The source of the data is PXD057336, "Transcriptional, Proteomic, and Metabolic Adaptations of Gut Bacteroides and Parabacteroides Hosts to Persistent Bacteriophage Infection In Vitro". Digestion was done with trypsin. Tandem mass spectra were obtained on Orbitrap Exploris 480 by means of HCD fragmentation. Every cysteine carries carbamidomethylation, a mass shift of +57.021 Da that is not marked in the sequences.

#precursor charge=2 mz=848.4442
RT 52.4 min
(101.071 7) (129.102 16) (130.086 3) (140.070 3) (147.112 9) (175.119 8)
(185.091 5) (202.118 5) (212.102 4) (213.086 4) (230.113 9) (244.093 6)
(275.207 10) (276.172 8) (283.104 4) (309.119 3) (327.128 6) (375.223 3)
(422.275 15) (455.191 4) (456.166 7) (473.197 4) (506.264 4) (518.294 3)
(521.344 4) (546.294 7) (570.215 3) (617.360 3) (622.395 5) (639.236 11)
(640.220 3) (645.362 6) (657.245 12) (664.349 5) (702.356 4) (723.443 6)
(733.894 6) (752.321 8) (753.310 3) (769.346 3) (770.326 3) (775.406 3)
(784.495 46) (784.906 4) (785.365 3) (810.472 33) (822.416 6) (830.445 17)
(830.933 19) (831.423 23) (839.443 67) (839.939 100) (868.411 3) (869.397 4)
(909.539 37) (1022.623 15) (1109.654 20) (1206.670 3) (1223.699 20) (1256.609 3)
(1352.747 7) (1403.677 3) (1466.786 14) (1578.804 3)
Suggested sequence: QTNENSIVSTTVFKK [secure]
Mods: none | Calculated monoisotopic mass: 1694.8839 Da | Precursor mass error: -5.9 ppm | Explained intensity: 69% | Bond coverage: 13 of 14 | Measured neutral mass: 1694.874 Da | Residues the ladder does not order: Q1-T2
Peak labels: {"101.071": "a1", "129.102": "y1-H2O", "130.086": "y1-NH3", "147.112": "y1", "202.118": "a2", "212.102": "b2-H2O", "213.086": "b2-NH3", "230.113": "b2", "244.093": "internal-NE", "275.207": "y2", "276.172": "internal-FK", "327.128": "b3-NH3", "422.275": "y3", "455.191": "b4-H2O", "473.197": "b4", "521.344": "y4", "570.215": "b5-NH3", "622.395": "y5", "657.245": "b6-NH3", "723.443": "y6", "733.894": "y13++", "769.346": "b7-H2O", "770.326": "b7-NH3", "810.472": "y7", "839.443": "p-H2O++", "839.939": "p-NH3++", "868.411": "b8-H2O", "869.397": "b8-NH3", "909.539": "y8", "1022.623": "y9", "1109.654": "y10", "1206.670": "y11-NH3", "1223.699": "y11", "1256.609": "b12-H2O", "1352.747": "y12", "1403.677": "b13-H2O", "1466.786": "y13"}